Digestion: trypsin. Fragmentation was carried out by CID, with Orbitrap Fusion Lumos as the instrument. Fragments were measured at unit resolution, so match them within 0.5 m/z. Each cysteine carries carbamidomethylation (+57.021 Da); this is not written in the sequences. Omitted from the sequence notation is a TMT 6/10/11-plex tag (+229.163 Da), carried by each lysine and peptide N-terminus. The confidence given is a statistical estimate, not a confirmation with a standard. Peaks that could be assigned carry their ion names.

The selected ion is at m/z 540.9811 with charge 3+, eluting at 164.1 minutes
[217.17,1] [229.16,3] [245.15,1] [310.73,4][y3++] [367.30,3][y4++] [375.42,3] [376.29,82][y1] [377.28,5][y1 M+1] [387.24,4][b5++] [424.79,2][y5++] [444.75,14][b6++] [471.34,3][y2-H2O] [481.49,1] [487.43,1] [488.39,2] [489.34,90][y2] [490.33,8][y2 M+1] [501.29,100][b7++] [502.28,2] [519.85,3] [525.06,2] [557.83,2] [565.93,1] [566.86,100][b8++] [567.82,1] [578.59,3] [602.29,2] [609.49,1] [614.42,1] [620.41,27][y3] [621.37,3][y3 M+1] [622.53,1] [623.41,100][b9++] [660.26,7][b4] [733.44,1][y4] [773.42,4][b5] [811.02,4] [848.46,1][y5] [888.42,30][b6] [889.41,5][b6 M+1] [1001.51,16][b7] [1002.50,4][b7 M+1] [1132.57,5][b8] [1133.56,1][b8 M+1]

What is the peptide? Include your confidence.
SDEVIDLMIK
Chance of being right: 99%
Close rivals: nothing close